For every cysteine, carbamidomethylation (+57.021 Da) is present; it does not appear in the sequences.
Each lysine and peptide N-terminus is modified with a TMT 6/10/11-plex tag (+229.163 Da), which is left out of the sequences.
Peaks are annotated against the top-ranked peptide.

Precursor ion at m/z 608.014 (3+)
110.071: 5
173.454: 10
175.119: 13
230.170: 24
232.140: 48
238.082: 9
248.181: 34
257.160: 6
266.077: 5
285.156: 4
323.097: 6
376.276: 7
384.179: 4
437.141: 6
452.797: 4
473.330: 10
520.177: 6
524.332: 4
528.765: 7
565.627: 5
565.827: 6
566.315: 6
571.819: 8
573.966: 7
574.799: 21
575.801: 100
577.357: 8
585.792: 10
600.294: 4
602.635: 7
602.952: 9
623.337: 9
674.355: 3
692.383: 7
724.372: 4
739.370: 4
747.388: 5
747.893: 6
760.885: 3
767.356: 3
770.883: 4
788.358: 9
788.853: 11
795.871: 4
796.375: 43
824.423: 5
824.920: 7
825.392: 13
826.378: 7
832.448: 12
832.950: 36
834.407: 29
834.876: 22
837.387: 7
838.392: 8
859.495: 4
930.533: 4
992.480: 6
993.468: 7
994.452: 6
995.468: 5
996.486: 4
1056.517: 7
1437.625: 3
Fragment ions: y1 = 376.276, y3 = 577.357, y4 = 692.383, y9²⁺ = 747.388, b6²⁺ = 565.827, b7²⁺ = 623.337, y4-H2O = 674.355, whole tag = 230.170, y9²⁺ 13C = 747.893
Call: VEKAEDDSNK
Confidence: 0.90
Could also be: -
Matched intensity: 10% | Observed mass: 1821.020 Da | Residues the ladder does not order: E2-D6, S8-N9

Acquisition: Sample source (organism): Arabidopsis thaliana. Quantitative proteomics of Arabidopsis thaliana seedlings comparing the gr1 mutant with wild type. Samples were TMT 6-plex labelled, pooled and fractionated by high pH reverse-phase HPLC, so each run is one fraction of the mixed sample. Liquid nitrogen grinding, urea lysis, TCA precipitation, trypsin digestion, TMT 6-plex labelling, high pH RP-HPLC into 18 fractions, nanoLC-MS/MS on Q Exactive with EASY-nLC 1000. Sample details: material: seedling. Digestion of the proteins employed trypsin. MS2 spectra: HCD, acquired on Q Exactive.